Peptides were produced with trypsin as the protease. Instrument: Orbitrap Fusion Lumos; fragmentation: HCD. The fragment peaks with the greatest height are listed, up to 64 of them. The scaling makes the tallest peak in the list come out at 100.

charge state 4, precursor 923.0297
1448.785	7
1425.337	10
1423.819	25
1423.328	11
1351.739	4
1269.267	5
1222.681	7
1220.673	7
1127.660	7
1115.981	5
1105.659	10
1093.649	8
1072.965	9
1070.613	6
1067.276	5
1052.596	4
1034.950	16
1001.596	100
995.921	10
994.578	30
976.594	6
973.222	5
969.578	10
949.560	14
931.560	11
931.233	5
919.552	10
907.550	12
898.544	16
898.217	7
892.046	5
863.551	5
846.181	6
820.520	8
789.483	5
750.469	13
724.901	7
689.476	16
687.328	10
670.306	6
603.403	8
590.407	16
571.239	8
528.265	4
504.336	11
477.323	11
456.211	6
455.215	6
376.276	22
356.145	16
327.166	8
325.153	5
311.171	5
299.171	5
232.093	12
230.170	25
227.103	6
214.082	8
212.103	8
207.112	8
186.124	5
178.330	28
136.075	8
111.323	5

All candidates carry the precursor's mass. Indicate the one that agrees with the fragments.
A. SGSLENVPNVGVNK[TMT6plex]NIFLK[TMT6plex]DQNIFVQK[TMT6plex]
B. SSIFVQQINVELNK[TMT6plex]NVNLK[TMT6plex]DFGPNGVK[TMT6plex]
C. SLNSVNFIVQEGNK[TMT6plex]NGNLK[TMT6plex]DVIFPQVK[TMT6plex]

Chosen: A (SGSLENVPNVGVNK[TMT6plex]NIFLK[TMT6plex]DQNIFVQK[TMT6plex]). b and y ions that find a matching peak: 15 for A, 2 for B and 3 for C.

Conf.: confident
Matched peaks:
376.276 y1
504.336 y2
603.403 y3
750.469 y4
863.551 y5
1105.659 y7
1220.673 y8
789.483 y9^2+
919.552 y11^2+
846.181 y15^3+
898.217 y17^3+
931.233 y18^3+
1001.596 y20^3+
232.093 b3
687.328 b7
214.082 b3-H2O
327.166 b4-H2O
456.211 b5-H2O
571.239 b6-NH3
670.306 b7-NH3
311.171 NVP internal
230.170 intact tag
898.544 y17^3+ isotope
931.560 y18^3+ isotope